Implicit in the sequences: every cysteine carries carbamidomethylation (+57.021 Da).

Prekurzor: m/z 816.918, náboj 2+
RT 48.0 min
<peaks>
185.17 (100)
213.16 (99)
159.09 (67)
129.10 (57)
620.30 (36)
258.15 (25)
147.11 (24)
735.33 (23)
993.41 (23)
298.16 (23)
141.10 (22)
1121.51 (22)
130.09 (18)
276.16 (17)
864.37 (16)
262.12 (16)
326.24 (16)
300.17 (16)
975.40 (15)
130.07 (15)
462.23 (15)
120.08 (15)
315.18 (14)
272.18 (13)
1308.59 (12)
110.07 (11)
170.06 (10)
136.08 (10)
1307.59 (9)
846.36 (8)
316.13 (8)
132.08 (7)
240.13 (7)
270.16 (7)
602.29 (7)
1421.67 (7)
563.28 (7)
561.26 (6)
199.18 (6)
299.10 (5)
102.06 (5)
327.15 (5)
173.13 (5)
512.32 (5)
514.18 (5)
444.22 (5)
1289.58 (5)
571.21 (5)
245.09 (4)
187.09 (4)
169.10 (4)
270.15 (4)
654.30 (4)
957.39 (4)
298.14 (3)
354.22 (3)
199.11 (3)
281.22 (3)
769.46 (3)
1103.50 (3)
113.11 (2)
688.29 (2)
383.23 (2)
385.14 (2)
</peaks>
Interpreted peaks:
- y1+ +K, 147.11
- y2+ +E, 276.16
- y3+ +W, 462.23
- y4+ +T, 563.28
- y5+ +G, 620.30
- y6+ +N[Deamidated], 735.33
- y7+ +E, 864.37
- y8+ +E, 993.41
- y9+ +K, 1121.51
- y9++, 561.26
- y10+ +W, 1307.59
- y10++, 654.30
- b2+ +VI, 213.16
- b3+ +I, 326.24
- b4+ +W, 512.32
- b6+ +KE, 769.46
- y1-H2O+, 129.10
- y1-NH3+, 130.09
- y2-H2O+, 258.15
- y3-H2O+, 444.22
- y5-H2O+, 602.29
- y7-H2O+, 846.36
- y8-H2O+, 975.40
- y9-H2O+, 1103.50
- y10-H2O+, 1289.58
- a2+, 185.17
- internal IW-CO, 272.18
- internal IW, 300.17
- internal WK, 315.18
- internal WE, 316.13
- imm. E, 102.06
- imm. W, 159.09
- y10+ M+1, 1308.59
Assignment: VIIWKEEN[Deamidated]GTWEK
Posterior probability: 0.99
Not ruled out: none in contention
PTMs: deamidation on N8; Elemental formula: C76H113N17O23; Cleavages seen: 11 of 12; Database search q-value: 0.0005; Protein: Protein SEC13 homolog (Sec13, Q9D1M0)

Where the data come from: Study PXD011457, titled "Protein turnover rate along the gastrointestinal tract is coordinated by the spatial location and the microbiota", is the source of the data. The sample material stems from Mus musculus. The sample: fraction: SAX fraction pH 3. The protein sample was treated with trypsin for digestion. Spectra were acquired by HCD fragmentation.